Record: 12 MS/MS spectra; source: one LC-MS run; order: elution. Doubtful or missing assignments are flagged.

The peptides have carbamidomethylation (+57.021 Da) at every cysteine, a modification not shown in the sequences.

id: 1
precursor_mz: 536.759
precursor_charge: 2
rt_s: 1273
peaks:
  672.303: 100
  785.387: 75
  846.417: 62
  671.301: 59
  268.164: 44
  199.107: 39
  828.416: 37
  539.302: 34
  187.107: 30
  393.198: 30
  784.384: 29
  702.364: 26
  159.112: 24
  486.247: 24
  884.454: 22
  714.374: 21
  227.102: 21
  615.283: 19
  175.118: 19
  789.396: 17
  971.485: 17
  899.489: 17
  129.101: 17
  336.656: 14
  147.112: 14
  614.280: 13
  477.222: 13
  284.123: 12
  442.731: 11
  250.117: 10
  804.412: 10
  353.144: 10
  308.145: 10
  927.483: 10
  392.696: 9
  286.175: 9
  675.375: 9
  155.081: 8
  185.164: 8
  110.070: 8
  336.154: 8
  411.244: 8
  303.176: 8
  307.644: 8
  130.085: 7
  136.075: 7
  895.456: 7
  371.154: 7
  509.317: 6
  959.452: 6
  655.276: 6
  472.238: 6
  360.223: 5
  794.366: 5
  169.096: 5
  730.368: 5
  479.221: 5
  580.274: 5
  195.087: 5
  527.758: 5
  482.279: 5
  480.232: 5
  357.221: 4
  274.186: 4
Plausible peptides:
- (+26)-EAGSYGAHVR	doubtful, 30%
- none of these	leaning, 70%
Assigned peaks:
846.417,y8
199.107,a2
539.302,y5
702.364,y6
227.102,b2
175.118,y1
789.396,y7
284.123,b3
353.144,b4-H2O
110.070,H immonium
411.244,y3
136.075,Y immonium
371.154,b4
527.758,precursor-H2O 2+
482.279,y4
274.186,y2

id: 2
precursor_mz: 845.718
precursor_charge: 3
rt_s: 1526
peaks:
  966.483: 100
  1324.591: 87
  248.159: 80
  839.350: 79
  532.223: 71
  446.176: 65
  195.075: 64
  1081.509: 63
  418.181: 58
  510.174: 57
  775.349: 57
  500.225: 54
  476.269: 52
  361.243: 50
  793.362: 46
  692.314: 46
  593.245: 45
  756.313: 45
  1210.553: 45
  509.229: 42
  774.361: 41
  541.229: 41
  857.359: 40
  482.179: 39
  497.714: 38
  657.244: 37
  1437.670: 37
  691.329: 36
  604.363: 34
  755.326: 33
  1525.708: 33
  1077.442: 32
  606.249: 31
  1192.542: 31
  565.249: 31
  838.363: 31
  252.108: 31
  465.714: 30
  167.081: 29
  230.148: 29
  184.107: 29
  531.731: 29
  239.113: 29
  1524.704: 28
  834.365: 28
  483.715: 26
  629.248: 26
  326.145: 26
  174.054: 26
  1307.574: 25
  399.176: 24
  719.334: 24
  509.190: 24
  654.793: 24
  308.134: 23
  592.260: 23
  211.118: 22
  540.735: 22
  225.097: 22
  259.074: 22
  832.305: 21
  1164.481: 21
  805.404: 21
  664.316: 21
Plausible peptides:
- QM(ox)GGHFVTHSLNEDGSW(diox)KDLTK	leaning, 80%
- none of these	doubtful, 20%
Assigned peaks:
966.483,y8
1324.591,y11
248.159,y2
1081.509,y9
510.174,b5-NH3
476.269,y4
361.243,y3
756.313,b7-NH3
1210.553,y10
541.229,b10-NH3 2+
857.359,b16 2+
497.714,b9-NH3 2+
657.244,b6-NH3
1437.670,y12
604.363,y5
755.326,b7-H2O
1525.708,y13 isotope
1192.542,y10-H2O
252.108,int. GGH
230.148,y2-H2O
239.113,int. TH
1524.704,y13
326.145,b4-CH4SO
1307.574,b12-H2O
399.176,int. GGHF
719.334,y12 2+
509.190,b5-H2O
654.793,b12-NH3 2+
211.118,int. TH-CO
540.735,b10-H2O 2+
225.097,int. HS
259.074,b2-NH3
805.404,y6-NH3

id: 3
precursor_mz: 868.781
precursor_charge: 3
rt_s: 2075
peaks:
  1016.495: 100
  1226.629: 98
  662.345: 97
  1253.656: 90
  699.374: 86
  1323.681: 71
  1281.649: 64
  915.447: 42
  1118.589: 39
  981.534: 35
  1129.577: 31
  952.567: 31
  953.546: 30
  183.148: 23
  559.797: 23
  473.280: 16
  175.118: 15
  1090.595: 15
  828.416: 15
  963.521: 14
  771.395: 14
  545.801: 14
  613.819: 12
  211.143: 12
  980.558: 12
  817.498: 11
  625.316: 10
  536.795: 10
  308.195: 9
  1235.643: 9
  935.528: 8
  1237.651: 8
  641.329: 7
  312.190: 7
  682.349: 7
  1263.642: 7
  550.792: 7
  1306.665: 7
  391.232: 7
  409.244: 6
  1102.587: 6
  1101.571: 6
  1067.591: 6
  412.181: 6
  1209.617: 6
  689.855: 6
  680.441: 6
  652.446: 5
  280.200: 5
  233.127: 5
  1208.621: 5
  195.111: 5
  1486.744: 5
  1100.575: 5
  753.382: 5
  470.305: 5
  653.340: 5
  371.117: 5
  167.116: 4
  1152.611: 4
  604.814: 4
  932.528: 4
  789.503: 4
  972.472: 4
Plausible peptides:
- EGN(deam)SILRPIHYPPITSEPENAIR	fairly confident, 90%
Calculated monoisotopic mass: 2603.3344 Da
Bond coverage: 12 of 22
Stretches of unproven order: E1-R7, P8-I9, P18-E19, N20-I22
Assigned peaks:
1016.495,y9
1226.629,y11
662.345,y12 2+
1253.656,a11
699.374,y6
1323.681,y12
1281.649,b11
915.447,y8
1118.589,b10
981.534,b9
1129.577,y10
183.148,int. PI-CO
559.797,b10 2+
473.280,y4
175.118,y1
1090.595,a10
828.416,y7
963.521,b9-H2O
771.395,b7
613.819,y11 2+
211.143,int. PI
625.316,int. PPITSE
308.195,int. PPI
641.329,b11 2+
312.190,int. PIT
682.349,y6-NH3
1263.642,b11-H2O
550.792,b10-H2O 2+
1306.665,y12-NH3
409.244,int. PPIT
1101.571,b10-NH3
412.181,int. PENA
1209.617,y11-H2O isotope
689.855,b12 2+
1208.621,y11-H2O
195.111,int. PP
1486.744,y13
1100.575,b10-H2O
753.382,b7-H2O
470.305,int. SILR
653.340,y12-H2O 2+
371.117,b4-H2O
167.116,int. PP-CO
604.814,y11-H2O 2+

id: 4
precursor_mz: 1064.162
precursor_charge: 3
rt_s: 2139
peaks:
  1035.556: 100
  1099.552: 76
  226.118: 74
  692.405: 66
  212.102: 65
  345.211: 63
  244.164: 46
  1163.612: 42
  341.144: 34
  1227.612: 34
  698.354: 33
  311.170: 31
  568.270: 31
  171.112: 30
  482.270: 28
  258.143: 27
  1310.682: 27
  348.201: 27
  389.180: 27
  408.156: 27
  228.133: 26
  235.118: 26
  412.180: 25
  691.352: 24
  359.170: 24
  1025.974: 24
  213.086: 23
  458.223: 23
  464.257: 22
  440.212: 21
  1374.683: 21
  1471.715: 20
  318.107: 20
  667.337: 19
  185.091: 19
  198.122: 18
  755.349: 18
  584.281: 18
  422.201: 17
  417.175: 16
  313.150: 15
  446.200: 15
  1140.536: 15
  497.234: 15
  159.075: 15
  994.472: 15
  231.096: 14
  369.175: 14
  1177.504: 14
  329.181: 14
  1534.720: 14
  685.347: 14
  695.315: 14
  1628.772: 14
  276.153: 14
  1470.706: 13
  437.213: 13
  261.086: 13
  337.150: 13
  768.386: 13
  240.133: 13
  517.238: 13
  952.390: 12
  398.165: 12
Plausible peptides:
- VAGTEAGVTEPQPNFSACFGAPFM(diox)PLHPTK	tentative, 40%
- none of these	tentative, 60%
Assigned peaks:
1099.552,y9
226.118,int. GAP
692.405,y6
345.211,y3
1227.612,y11
311.170,b4-H2O
568.270,b7-H2O
171.112,b2
482.270,y4
258.143,int. GVT
348.201,int. PLH
408.156,int. PFM(diox)
228.133,b3
359.170,int. PNF
1025.974,y18 2+
458.223,b5
464.257,y4-H2O
440.212,b5-H2O
1374.683,y12
667.337,b8-H2O
755.349,int. PFM(diox)PLH
584.281,int. PQPNF
446.200,int. PNFS
994.472,b11-H2O
329.181,b4
1534.720,y13
685.347,b8
437.213,int. PQPN
768.386,b9-H2O
240.133,int. GVT-H2O
517.238,int. PNFSA

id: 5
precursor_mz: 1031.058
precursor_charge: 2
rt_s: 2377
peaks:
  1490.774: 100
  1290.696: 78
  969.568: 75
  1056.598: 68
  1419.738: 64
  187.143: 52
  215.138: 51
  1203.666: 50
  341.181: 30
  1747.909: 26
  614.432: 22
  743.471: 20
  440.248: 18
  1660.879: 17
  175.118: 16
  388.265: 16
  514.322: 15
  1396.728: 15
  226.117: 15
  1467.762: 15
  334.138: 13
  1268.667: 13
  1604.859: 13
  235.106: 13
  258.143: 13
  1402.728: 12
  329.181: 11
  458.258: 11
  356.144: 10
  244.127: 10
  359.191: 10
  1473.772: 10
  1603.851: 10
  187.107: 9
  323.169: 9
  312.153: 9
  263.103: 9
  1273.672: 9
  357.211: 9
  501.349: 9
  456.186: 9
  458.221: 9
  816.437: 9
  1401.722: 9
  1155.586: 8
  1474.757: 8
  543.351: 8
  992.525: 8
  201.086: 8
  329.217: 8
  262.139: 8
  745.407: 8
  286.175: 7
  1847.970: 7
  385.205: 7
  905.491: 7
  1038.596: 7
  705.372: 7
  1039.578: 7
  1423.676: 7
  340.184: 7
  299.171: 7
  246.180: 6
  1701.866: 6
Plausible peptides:
- TIVSGIAESFSPEEIIGK(me2)R	fairly confident, 85%
- none of these	doubtful, 15%
Calculated monoisotopic mass: 2060.1154 Da
Bond coverage: 15 of 18
Stretches of unproven order: T1-I2, P12-E13, G17-K18
Assigned peaks:
1490.774,y13
1290.696,y11
969.568,y8
1056.598,y9
1419.738,y12
187.143,a2
215.138,b2
1203.666,y10
1747.909,y16
614.432,y5
743.471,y6
440.248,b5-H2O
1660.879,y15
175.118,y1
388.265,y3
226.117,int. VSG-H2O
1604.859,y14 isotope
235.106,int. SF
258.143,int. SGI
1402.728,y12-H2O isotope
329.181,int. SGIA
458.258,b5
356.144,int. PEE
244.127,int. VSG
1603.851,y14
187.107,int. VS
1273.672,y11-NH3
357.211,int. IVSG
501.349,y4
1401.722,y12-H2O
201.086,int. AE
1038.596,y9-H2O
1039.578,y9-NH3

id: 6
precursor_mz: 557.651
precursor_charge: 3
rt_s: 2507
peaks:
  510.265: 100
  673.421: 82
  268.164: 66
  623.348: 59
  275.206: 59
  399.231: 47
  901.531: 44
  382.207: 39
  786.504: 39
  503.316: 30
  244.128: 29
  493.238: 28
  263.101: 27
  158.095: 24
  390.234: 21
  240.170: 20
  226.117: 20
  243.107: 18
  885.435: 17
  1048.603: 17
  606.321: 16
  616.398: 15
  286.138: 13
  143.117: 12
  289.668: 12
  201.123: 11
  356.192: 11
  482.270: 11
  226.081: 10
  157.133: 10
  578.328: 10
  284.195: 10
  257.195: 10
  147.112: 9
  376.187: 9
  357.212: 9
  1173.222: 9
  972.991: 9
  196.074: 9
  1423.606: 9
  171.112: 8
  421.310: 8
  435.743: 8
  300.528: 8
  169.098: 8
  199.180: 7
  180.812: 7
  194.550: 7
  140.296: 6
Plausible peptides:
- (+26)-IQNQLFDLGIIDKK	fairly confident, 90%
Calculated monoisotopic mass: 1669.9403 Da
Bond coverage: 12 of 13
Stretches of unproven order: I1-Q2
Assigned peaks:
510.265,b4
673.421,y6
268.164,b2
623.348,b5
275.206,y2
901.531,y8
382.207,b3
786.504,y7
503.316,y4
244.128,int. DK
493.238,b4-NH3
263.101,int. FD
390.234,y3
240.170,a2
243.107,int. QN
885.435,b7
1048.603,y9
606.321,b5-NH3
616.398,y5
286.138,int. DLG
143.117,int. LG-CO
356.192,int. NQL
482.270,a4
284.195,int. LGI
257.195,y2-H2O
147.112,y1
376.187,int. LFD
357.212,int. IDK
171.112,int. LG

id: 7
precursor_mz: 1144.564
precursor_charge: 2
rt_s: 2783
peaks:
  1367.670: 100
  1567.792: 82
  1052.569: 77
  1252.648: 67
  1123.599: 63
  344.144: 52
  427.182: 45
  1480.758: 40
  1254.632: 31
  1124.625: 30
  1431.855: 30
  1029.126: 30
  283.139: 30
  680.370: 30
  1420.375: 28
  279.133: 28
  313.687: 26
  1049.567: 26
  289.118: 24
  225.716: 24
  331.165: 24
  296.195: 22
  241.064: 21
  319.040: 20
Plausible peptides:
- IDDLTYSIDEAGTTIVNTYR(me2)	doubtful, 35%
- none of these	leaning, 65%
Assigned peaks:
1367.670,y12
1567.792,y14
1052.569,y9
1252.648,y11
1123.599,y10
344.144,b3
1480.758,y13
680.370,y5

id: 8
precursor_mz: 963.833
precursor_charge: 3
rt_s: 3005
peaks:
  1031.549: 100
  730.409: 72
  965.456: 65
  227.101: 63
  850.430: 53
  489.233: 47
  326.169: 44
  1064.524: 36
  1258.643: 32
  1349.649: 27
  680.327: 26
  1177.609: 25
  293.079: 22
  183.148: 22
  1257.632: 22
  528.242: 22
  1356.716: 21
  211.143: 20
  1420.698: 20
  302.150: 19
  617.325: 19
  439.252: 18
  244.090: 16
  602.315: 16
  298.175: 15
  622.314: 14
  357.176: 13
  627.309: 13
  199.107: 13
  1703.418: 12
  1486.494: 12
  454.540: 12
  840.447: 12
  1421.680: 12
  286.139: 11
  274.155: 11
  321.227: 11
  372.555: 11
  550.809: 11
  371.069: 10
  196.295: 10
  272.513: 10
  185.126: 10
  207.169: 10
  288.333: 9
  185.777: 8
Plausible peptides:
- KPIYDIPGFPEVLAGDLVDGLM(diox)EQIK	tentative, 40%
- none of these	tentative, 60%
Assigned peaks:
1031.549,b9
730.409,b6
965.456,y8
227.101,int. PE
850.430,y7
489.233,int. PIYD
326.169,int. DIP
1064.524,y9
1258.643,b11 isotope
1349.649,y12
680.327,y5
1177.609,y10
293.079,int. M(diox)E
183.148,int. PI-CO
1257.632,b11
528.242,int. PGFPE
1356.716,b12
211.143,int. PI
1420.698,y13
302.150,int. PGF
617.325,b5
439.252,int. PEVL
244.090,int. AGD
602.315,int. PIYDI
357.176,int. LAGD
627.309,int. PGFPEV
199.107,int. PE-CO
286.139,int. GDL
321.227,b3-H2O
185.126,int. LA

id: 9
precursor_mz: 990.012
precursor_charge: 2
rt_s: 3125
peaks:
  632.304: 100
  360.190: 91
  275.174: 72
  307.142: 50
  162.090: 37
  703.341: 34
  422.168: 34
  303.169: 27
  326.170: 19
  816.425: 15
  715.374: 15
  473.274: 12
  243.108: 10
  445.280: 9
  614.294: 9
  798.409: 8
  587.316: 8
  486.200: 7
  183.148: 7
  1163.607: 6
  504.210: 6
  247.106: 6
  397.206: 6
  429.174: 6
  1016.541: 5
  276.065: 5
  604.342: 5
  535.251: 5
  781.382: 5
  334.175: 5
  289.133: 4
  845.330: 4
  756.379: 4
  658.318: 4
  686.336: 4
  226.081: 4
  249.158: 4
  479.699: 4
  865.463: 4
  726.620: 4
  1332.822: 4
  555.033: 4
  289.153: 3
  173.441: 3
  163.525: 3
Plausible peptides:
- (+26)-IYGLNQTFSLLAPIDCK	fairly confident, 90%
Calculated monoisotopic mass: 1978.0234 Da
Bond coverage: 13 of 16
Stretches of unproven order: I1-Y2, S9-L10, C16-K17
Assigned peaks:
632.304,y5
360.190,b3
275.174,a2
307.142,y2
703.341,y6
422.168,y3
303.169,b2
326.170,int. PID
816.425,b7
715.374,b6
473.274,b4
243.108,int. NQ
445.280,a4
614.294,y5-H2O
798.409,b7-H2O
587.316,b5
486.200,int. PIDC
1163.607,b10
397.206,int. APID
1016.541,y9
276.065,int. DC
535.251,y4
334.175,int. YGL
289.133,y2-H2O

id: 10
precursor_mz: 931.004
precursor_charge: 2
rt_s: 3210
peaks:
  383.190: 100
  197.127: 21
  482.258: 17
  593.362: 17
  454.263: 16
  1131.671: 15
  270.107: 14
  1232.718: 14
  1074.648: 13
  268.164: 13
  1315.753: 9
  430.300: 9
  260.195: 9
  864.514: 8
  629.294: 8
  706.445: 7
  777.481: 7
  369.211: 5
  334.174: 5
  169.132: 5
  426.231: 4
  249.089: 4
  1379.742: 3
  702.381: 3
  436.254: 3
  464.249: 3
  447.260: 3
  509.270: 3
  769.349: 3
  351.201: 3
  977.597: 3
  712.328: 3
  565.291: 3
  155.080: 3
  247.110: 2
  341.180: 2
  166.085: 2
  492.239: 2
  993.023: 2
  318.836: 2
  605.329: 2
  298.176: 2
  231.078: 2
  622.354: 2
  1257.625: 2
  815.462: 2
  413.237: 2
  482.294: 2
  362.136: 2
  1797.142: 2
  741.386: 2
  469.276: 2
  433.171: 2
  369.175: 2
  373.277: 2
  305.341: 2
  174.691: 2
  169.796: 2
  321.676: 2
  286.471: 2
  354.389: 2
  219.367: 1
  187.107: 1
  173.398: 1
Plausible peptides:
- (+26)-IGADVM(ox)TGPLSAIYGLLK	fairly confident, 90%
Calculated monoisotopic mass: 1860.0067 Da
Bond coverage: 15 of 17
Stretches of unproven order: I1-G2, L17-K18
Assigned peaks:
383.190,b4
197.127,b2
482.258,b5
593.362,y5
454.263,a5
1131.671,y11
1232.718,y12
1074.648,y10
268.164,b3
1315.753,y13-CH4SO
430.300,y4
260.195,y2
864.514,y8
629.294,b6
706.445,y6
777.481,y7
369.211,int. TGPL
334.174,int. IYG
169.132,a2
249.089,int. M(ox)T
1379.742,y13
464.249,b5-H2O
447.260,int. IYGL
769.349,b8-H2O
977.597,y9
712.328,b7-H2O
565.291,b6-CH4SO
155.080,int. GP
247.110,int. VM(ox)
298.176,int. PLS
231.078,int. M(ox)T-H2O
482.294,int. PLSAI
362.136,int. DVM(ox)
433.171,int. ADVM(ox)
373.277,y3

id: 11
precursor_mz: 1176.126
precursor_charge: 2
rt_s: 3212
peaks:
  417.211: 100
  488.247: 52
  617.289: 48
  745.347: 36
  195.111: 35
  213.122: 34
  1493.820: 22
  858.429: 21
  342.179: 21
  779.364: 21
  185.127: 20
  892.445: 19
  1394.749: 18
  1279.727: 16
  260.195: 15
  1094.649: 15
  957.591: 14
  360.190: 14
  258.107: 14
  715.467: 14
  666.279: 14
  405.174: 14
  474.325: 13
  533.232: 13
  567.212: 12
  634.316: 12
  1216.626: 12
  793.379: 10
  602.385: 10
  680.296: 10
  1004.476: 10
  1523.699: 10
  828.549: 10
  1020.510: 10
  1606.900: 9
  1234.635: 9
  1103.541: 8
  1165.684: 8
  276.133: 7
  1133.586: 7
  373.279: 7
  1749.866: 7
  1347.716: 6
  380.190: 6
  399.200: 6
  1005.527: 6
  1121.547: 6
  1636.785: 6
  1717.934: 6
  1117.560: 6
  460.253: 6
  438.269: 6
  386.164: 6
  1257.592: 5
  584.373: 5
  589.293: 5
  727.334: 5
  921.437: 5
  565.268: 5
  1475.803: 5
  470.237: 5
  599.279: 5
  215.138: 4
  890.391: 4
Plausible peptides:
- (+26)-VSFGAEQIVDNAHEIIQTLIK	fairly confident, 90%
Calculated monoisotopic mass: 2350.2533 Da
Bond coverage: 18 of 20
Stretches of unproven order: V1-S2, I20-K21
Assigned peaks:
417.211,b4
488.247,b5
617.289,b6
745.347,b7
195.111,b2-H2O
213.122,b2
1493.820,y13
858.429,b8
342.179,b3-H2O
185.127,a2
1394.749,y12
1279.727,y11
260.195,y2
1094.649,y9
957.591,y8
360.190,b3
258.107,int. EQ
715.467,y6
405.174,int. FGAE
474.325,y4
602.385,y5
1523.699,b14
828.549,y7
1606.900,y14
1165.684,y10
276.133,int. FGA
373.279,y3
1749.866,b16
380.190,int. HEI
399.200,b4-H2O
1636.785,b15
1717.934,y15-NH3
460.253,a5
386.164,int. GAEQ
1257.592,b12
584.373,y5-H2O
589.293,a6
727.334,b7-H2O
1475.803,y13-H2O
470.237,b5-H2O
599.279,b6-H2O
215.138,int. TL

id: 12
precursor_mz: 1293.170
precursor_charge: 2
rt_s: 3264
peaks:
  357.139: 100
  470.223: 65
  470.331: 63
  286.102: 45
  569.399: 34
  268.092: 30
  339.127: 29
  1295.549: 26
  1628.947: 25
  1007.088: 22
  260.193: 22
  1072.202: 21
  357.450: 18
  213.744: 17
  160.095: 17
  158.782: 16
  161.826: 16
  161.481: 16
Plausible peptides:
- (ac)-NEAIFLSEQPFNLNDEIVPLIK	tentative, 40%
- none of these	tentative, 60%
Assigned peaks:
357.139,b3
470.223,b4
470.331,y4
286.102,b2
569.399,y5
268.092,b2-H2O
339.127,b3-H2O
260.193,y2

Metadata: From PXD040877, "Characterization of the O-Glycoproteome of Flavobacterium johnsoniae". Taxon: Flavobacterium johnsoniae UW101. The protein sample was treated with trypsin for digestion. Instrument: Orbitrap Fusion Lumos.